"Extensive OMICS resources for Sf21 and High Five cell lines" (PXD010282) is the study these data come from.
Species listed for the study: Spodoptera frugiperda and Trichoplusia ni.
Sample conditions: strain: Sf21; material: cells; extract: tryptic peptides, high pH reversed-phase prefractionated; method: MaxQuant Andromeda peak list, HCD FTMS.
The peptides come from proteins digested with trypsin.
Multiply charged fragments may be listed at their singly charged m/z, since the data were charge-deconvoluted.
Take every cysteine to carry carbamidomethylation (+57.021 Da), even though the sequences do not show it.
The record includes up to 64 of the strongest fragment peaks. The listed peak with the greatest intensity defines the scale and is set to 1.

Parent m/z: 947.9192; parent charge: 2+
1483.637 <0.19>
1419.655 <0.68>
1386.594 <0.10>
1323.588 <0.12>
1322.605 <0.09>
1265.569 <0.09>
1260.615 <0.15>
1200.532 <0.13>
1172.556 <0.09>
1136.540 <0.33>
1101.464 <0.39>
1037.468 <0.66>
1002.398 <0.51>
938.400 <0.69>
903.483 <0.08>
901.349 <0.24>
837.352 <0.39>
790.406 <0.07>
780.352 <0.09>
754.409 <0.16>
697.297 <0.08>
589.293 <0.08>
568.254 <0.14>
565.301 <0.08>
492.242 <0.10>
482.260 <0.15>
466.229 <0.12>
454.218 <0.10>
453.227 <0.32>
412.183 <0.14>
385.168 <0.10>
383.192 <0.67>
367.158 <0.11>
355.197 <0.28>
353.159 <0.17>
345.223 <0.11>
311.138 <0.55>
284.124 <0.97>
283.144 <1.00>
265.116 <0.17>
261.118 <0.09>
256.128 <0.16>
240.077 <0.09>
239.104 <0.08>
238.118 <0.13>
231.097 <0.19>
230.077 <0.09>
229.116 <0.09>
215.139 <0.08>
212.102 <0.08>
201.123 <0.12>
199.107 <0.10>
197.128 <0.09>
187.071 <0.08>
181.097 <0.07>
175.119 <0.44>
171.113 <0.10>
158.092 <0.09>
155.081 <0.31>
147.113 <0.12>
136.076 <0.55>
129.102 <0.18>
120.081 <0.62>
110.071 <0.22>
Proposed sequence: FYTPGEVVTGM[Oxidation]EDFMR
Certainty: 99%
PTMs: oxidation on M11
Calculated monoisotopic mass: 1893.8277 Da
Cleavages seen: 11 of 15
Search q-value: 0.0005
From protein: Exosome complex component RRP4 (LOC118262626, A0A2H1W0G5)
Location: 27-42
Species: Spodoptera frugiperda
Residues the ladder does not order: F1-Y2, G5-E6, G10-M11, F14-M15
Fragment ions: imm. F at 120.081, imm. Y at 136.076, y1-NH3 at 158.092, y1 at 175.119, internal TPG-H2O at 238.118, internal TPG at 256.128, a2 at 283.144, internal PGE at 284.124, b2 at 311.138, internal PGEV at 383.192, internal TPGE at 385.168, b3 at 412.183, y3 at 453.227, internal PGEVV at 482.260, y4 at 568.254, y5 at 697.297, y7-CH4SO at 837.352, y7 at 901.349, y8-CH4SO at 938.400, y8 at 1002.398, y9-CH4SO at 1037.468, y9 at 1101.464, y10-CH4SO at 1136.540, y10 at 1200.532, y11-CH4SO at 1265.569, y12-CH4SO at 1322.605, y12 at 1386.594, y13-CH4SO at 1419.655, y13 at 1483.637